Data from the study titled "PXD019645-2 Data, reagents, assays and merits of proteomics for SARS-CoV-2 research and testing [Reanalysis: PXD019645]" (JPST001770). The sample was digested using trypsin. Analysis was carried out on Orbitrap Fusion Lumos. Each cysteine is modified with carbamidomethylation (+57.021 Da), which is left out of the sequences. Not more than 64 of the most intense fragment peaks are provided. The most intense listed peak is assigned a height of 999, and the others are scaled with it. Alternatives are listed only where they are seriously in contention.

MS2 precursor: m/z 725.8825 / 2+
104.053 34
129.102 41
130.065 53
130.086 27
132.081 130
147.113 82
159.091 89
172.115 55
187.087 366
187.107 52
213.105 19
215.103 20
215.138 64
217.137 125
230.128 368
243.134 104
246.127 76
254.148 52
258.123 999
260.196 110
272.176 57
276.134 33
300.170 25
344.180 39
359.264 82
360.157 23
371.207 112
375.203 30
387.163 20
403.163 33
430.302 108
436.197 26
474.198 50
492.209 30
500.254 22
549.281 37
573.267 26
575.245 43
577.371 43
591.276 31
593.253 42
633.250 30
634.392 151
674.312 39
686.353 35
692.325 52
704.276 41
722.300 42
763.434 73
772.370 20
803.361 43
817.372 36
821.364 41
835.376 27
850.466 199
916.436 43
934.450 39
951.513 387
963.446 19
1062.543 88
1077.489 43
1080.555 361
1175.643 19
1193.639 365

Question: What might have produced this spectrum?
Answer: AWLETSEGFAVIK [99%]

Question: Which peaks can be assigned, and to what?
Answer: y1-H2O 129.102; y1-NH3 130.086; y1 147.113; immonium W 159.091; LE-CO internal 215.138; a2 230.128; LE internal 243.134; b2 258.123; y2 260.196; WL-CO internal 272.176; GFA internal 276.134; WL internal 300.170; LET internal 344.180; y3 359.264; b3 371.207; GFAV internal 375.203; y4 430.302; b4 500.254; y5 577.371; y6 634.392; y7 763.434; b7 817.372; y8 850.466; y9 951.513; y10-H2O 1062.543; y10 1080.555; y11 1193.639

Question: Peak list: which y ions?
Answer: y1, y2, y3, y4, y5, y6, y7, y8, y9, y10 and y11.